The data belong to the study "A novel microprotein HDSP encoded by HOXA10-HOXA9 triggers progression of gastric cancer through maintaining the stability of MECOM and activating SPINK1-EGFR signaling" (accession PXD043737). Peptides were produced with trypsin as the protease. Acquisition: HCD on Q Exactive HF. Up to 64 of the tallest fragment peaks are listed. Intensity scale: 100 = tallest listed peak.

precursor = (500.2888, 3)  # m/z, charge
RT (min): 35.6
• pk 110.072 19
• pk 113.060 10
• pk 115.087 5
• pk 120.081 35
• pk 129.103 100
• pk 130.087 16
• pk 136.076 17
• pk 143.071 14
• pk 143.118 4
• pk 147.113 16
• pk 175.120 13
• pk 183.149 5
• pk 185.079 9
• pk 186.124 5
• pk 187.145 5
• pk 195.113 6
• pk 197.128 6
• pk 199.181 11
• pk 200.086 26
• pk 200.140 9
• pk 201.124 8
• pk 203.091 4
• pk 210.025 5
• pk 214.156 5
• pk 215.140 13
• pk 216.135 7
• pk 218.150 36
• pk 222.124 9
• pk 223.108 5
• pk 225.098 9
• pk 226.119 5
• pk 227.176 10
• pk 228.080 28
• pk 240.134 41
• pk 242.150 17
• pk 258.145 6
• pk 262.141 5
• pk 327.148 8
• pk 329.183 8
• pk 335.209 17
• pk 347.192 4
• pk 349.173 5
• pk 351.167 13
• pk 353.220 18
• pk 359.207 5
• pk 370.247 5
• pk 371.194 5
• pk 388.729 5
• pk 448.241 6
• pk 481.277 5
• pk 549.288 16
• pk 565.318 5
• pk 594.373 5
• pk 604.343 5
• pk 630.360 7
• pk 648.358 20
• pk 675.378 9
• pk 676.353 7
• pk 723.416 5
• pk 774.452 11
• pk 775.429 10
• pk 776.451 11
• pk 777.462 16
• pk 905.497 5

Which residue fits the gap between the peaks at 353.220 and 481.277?
The difference is 128.057, which corresponds to glutamine (Q), residue mass 128.059.

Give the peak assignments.
147.113 = y1, 218.150 = y2, 347.192 = y3, 448.241 = y4, 549.288 = y5, 648.358 = y6, 776.451 = y7, 388.729 = y7²⁺, 905.497 = y8, 630.360 = y11²⁺, 240.134 = b2, 353.220 = b3, 481.277 = b4, 129.103 = y1-H2O, 130.087 = y1-NH3, 200.140 = y2-H2O, 201.124 = y2-NH3, 329.183 = y3-H2O, 222.124 = b2-H2O, 223.108 = b2-NH3, 335.209 = b3-H2O, 370.247 = internal KLQ, 371.194 = internal QLE

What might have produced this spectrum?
{"[Gln->pyro-Glu]-QKLQLEKVTTEAK": 0.99}